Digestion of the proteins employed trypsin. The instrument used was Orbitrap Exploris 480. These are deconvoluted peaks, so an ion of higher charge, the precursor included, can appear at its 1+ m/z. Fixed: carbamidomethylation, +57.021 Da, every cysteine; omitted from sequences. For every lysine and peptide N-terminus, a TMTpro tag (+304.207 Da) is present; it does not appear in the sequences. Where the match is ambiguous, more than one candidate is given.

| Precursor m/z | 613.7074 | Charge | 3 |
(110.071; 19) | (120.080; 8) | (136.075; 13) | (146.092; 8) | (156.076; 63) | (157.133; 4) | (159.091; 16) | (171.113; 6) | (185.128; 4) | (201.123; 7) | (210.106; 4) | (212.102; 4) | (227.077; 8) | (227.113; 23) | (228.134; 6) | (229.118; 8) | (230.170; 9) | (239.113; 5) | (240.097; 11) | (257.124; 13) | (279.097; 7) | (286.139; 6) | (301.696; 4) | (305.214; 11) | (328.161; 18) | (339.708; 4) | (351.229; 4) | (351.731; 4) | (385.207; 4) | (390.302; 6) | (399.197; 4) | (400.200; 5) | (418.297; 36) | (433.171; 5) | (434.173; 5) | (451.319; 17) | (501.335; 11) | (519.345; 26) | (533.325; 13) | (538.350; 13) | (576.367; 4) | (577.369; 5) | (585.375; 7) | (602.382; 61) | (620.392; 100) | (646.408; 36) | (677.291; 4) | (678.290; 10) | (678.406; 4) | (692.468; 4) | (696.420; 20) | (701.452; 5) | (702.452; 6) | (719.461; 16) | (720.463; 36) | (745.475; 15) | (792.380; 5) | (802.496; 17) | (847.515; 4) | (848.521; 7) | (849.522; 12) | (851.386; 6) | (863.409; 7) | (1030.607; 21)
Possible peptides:
1. DLLVGLDIGTSK	firm
Modified residues: only the fixed ones
Formula: C70[13C]14H145N15[15N]4O25
Calculated monoisotopic mass: 1838.1010 Da
Mass error: -0.3 ppm
Matched intensity: 20%
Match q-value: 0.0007
Precursor neutral mass: 1838.100 Da
Order taken from the database: D1-L2, L6-D7, G9-T10
Ions assigned: 451.32 (y1); 538.35 (y2); 696.42 (y4); 533.33 (b2); 646.41 (b3); 745.48 (b4); 802.50 (b5); 1030.61 (b7); 678.41 (y4-H2O); 339.71 (y4-H2O 2+); 305.21 (cleaved tag)